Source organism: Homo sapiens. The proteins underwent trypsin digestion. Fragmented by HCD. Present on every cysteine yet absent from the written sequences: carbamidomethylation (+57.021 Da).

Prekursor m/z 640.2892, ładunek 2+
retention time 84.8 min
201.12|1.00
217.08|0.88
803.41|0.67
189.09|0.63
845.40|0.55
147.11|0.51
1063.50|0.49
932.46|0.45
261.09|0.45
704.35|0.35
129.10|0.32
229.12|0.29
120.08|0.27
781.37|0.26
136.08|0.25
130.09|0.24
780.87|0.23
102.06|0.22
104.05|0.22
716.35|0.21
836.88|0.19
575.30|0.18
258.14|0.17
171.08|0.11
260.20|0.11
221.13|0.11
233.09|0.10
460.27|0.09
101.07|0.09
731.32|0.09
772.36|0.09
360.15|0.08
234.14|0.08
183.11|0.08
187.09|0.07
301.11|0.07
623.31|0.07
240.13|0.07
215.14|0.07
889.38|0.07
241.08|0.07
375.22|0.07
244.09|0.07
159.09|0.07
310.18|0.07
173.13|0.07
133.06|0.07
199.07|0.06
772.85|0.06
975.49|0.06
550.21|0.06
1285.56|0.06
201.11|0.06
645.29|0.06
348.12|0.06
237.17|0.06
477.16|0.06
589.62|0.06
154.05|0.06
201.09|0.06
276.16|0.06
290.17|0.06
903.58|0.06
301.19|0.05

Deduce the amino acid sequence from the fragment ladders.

A precursor at m/z 640.2892 with charge 2+ means a neutral mass of 1278.564 Da.

y ions: C-terminus first, starting mass water plus a proton (19.018):
y1 147.11: +128.09 = K
y2 260.20: +113.09 = L/I
y4 460.27: +200.07 = a mass that would fit A + E
y5 575.30: +115.03 = D
y6 704.35: +129.05 = perhaps E
y7 803.41: +99.06 = V
y8 932.46: +129.05 = E
y9 1063.50: +131.04 = M
The gap from the last y ion to the whole peptide (MH+) is 216.07, which corresponds to a mass that would fit D + T, or E + S

b ions read from the N-terminal end; the starting point is a proton (1.007):
b2 217.08: +216.07 = a mass that would fit D + T, or E + S
b3 348.12: +131.04 = M
b4 477.16: +129.04 = E

Result: <gap 216.07>MEV<gap 129.05>D<gap 200.07>LK, incomplete where a mass is shown. Any L could be I.

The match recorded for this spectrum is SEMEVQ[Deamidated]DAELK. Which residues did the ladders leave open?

216.07 Da is SE, whose residues add up to 216.075.
129.05 Da is Q[Deamidated], whose residues add up to 129.043.
200.07 Da is AE, whose residues add up to 200.080.
Total: 1278.565 Da calculated, 1278.564 Da from the precursor.

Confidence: confident, 99%
What each peak is: 102.06 Imm-E; 104.05 Imm-M; 129.10 y1-H2O; 130.09 y1-NH3; 147.11 y1; 189.09 a2; 199.07 b2-H2O; 201.09 AE internal; 201.12 EV-CO internal; 217.08 b2; 229.12 EV internal; 233.09 EM-CO internal; 260.20 y2; 261.09 EM internal; 348.12 b3; 460.27 y4; 477.16 b4; 575.30 y5; 704.35 y6; 803.41 y7; 932.46 y8; 1063.50 y9